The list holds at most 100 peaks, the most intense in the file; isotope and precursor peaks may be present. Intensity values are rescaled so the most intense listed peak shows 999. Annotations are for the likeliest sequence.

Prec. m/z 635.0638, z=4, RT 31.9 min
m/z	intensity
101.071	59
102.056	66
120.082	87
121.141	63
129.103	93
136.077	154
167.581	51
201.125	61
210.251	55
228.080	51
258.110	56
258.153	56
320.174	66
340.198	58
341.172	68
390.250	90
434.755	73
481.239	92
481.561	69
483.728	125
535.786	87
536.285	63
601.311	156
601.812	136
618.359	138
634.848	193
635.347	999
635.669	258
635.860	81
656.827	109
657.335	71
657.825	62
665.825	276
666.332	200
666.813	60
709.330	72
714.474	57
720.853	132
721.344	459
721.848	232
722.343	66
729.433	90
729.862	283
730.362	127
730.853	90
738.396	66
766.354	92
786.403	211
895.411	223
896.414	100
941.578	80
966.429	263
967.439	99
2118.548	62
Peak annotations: 390.25 [y3]; 618.36 [y5]; 434.76 [y7^2]; 535.79 [y9^2]; 601.31 [y10^2]; 665.83 [y11^2]; 729.86 [y12^2]; 786.40 [y13^2]; 320.17 [b2]; 709.33 [b5]; 766.35 [b6]; 895.41 [b7]; 966.43 [b8]; 483.73 [b8^2]; 656.83 [y11-H2O^2]; 720.85 [y12-H2O^2]; 721.34 [y12-NH3^2]; 258.11 [int. QE]; 101.07 [imm. Q]; 102.06 [imm. E]; 136.08 [imm. Y]; 536.29 [y9^2 iso1]; 601.81 [y10^2 iso1]; 657.34 [y11-H2O^2 iso1]; 666.33 [y11^2 iso1]; 721.85 [y12-NH3^2 iso1]; 730.36 [y12^2 iso1]; 896.41 [b7 iso1]; 967.44 [b8 iso1]
Top candidate: YRPEYGEALQEMSDHILDKSR
ID confidence: secure
Mass error: +9.6 ppm
Matched intensity: 59%
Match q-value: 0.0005
Measured neutral mass: 2536.226 Da
Residues whose order the peaks leave open: Y1-R2, P3-Y5, S13-D14, H15-I16, L17-D18, K19-R21

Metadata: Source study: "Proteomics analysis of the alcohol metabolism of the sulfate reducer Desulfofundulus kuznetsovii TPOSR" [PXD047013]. Biological source: Desulfofundulus sp. TPOSR. The sample: strain: TPOSR (DSM 110707); genome: GCF_011393055.1; material: cells; time: mid-exponential phase. Protease for the digest: trypsin. Measured on Orbitrap Exploris 480 (HCD).